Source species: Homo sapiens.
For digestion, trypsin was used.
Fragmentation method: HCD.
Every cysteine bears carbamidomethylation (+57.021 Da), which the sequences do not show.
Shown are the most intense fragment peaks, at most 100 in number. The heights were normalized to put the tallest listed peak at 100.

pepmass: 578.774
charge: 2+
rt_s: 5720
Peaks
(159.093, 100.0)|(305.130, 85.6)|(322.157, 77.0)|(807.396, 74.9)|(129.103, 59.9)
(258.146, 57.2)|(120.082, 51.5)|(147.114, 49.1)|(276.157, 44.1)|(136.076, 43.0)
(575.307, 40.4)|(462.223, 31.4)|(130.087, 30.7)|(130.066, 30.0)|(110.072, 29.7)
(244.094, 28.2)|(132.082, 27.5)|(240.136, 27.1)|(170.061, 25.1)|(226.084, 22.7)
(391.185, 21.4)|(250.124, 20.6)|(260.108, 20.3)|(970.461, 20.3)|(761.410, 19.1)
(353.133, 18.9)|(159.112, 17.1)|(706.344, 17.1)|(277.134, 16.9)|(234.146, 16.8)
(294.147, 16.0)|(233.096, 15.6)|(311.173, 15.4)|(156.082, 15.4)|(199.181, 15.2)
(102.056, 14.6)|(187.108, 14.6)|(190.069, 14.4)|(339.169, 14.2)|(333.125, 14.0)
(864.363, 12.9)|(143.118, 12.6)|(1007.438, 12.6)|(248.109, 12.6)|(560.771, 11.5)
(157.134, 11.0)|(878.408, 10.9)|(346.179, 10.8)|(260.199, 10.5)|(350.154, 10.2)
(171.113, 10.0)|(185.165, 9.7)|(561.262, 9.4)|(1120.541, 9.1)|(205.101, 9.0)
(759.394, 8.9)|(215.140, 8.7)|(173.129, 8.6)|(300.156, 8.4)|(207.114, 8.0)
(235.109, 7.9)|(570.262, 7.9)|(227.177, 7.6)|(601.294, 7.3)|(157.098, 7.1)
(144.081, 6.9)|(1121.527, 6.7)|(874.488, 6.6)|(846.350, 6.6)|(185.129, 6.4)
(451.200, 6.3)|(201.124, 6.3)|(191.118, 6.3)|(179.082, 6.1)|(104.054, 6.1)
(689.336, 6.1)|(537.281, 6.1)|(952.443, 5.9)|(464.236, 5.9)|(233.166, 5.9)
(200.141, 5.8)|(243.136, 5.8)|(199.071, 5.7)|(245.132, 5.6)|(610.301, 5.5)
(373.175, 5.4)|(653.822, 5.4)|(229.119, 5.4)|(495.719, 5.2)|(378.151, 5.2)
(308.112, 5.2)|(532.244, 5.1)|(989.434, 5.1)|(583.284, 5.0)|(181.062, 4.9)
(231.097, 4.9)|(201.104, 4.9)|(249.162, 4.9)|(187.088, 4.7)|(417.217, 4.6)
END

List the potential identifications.
WYTMLAN(+0.98)EK - near certain, 99%

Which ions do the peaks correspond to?
- y(1), 147.11
- y(2), 276.16
- y(3), 391.19
- y(4), 462.22
- y(5), 575.31
- y(6), 706.34
- y(7), 807.40
- y(8), 970.46
- b(2), 350.15
- b(3), 451.20
- y(1)-H2O, 129.10
- y(1)-NH3, 130.09
- y(2)-H2O, 258.15
- y(3)-H2O, 373.18
- y(8)-H2O, 952.44
- b(7)-NH3, 864.36
- a(2), 322.16
- precursor-NH3(2+), 570.26
- int(LAN(+0.98)), 300.16
- int(TML), 346.18
- int(TMLA), 417.22
- Imm-E, 102.06
- Imm-M, 104.05
- Imm-Y, 136.08
- Imm-W, 159.09

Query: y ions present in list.
y1, y2, y3, y4, y5, y6, y7 and y8.

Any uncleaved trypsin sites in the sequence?
No site was missed.

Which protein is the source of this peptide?
SPRY domain-containing protein 4 (SPRYD4, Q8WW59), residues 131 to 139.

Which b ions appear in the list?
b2 and b3.